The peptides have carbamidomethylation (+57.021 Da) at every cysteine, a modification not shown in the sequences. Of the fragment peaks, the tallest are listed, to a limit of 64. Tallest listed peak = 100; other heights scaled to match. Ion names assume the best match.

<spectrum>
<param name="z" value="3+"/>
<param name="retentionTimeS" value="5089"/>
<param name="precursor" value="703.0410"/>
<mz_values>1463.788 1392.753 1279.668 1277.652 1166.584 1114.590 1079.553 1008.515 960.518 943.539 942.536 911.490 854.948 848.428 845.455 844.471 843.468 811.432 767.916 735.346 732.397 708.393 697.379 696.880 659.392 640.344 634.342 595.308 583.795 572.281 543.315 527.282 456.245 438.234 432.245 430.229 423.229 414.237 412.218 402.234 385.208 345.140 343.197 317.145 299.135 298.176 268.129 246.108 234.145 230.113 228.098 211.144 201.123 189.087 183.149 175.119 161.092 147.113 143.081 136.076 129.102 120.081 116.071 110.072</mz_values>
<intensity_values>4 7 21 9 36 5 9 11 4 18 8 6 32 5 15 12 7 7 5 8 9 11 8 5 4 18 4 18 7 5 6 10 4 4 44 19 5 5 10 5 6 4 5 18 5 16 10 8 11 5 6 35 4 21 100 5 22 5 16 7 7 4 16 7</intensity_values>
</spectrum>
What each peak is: y1 +K at 147.113, y2 +S at 234.145, y4 +PT at 432.245, y5 +Y at 595.308, y6 +L at 708.393, y7 +H at 845.455, y7++ at 423.229, y8 +Y at 1008.515, y9 +A at 1079.553, y10 +S at 1166.584, y10++ at 583.795, y11 +I at 1279.668, y11++ at 640.344, y12 +L at 1392.753, y12++ at 696.880, y13 +A at 1463.788, y13++ at 732.397, y14++ +A at 767.916, y15++ +S at 811.432, y16++ +S at 854.948, y17++ +I at 911.490, b2 +ST at 189.087, y1-H2O at 129.102, y4-H2O at 414.237, b3-H2O at 268.129, a2 at 161.092, internal AA at 143.081, internal PI-CO at 183.149, internal IS at 201.123, internal PI at 211.144, internal SSA-H2O at 228.098, internal SAA at 230.113, internal SSA at 246.108, internal PIS at 298.176, internal SSAA at 317.145, internal SAAL at 343.197, internal PISS at 385.208, internal PISSA at 456.245, internal PISSAA at 527.282, imm. H at 110.072, imm. Y at 136.076, y12++ iso1 at 697.379
Likeliest peptide: STPISSAALISAYHLYPTSK
Reliability: 0.99
Modified residues: none | Molecular formula: C96H151N23O30 | Precursor error: +0.7 ppm | Backbone bonds with an ion: 17 of 19 | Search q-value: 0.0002 | Source protein: Coatomer subunit gamma (A0A0F7SHC2) | Position in protein: 145-164 | Protein's organism: Phaffia rhodozyma | Neutral mass: 2106.101 Da | Order taken from the database: S1-T2, P17-T18

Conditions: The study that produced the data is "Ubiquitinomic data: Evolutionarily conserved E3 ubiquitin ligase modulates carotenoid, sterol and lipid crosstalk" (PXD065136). Sample source (organism): Phaffia rhodozyma. The sample: strain: CBS 6938; genotype: wild type; material: cells; time: 12 h culture; extract: K-ε-GG ubiquitin remnant peptide enrichment. Digested with trypsin. Tandem mass spectra were obtained on Q Exactive HF-X by means of HCD fragmentation.